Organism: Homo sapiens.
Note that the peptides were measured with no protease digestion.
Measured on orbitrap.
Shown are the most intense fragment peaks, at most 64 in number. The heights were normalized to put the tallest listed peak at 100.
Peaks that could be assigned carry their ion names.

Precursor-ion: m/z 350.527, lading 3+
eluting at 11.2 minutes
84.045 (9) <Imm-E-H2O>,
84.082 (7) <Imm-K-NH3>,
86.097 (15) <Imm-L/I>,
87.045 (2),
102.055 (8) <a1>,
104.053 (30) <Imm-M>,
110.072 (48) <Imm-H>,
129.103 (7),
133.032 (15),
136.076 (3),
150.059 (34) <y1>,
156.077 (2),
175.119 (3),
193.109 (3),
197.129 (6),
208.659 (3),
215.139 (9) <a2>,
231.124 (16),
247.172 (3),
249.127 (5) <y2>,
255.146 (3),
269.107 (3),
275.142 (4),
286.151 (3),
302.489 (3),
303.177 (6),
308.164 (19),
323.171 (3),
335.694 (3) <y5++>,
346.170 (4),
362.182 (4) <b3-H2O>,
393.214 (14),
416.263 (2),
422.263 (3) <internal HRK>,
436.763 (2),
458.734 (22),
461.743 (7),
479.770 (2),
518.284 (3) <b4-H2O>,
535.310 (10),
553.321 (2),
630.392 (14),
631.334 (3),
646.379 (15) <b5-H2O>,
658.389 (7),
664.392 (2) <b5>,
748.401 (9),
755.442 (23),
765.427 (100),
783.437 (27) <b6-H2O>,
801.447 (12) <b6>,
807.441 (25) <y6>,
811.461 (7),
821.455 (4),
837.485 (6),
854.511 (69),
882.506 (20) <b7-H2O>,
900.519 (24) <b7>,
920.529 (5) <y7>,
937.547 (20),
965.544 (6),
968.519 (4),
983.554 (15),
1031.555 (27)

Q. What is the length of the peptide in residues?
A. It contains 8 residues.

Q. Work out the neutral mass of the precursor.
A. A neutral mass of 1048.559 Da follows from (m/z − 1.00728) × 3.

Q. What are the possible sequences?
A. ELHRKHVM
Chance of being right: 0.99

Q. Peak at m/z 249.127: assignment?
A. The signal at m/z 249.127 is annotated y2: the last 2 residues (VM), charge 1+.

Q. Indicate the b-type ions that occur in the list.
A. b5, b6 and b7.

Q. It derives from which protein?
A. Serine/threonine-protein kinase TAO3 (TAOK3, Q9H2K8), residues 696 to 703.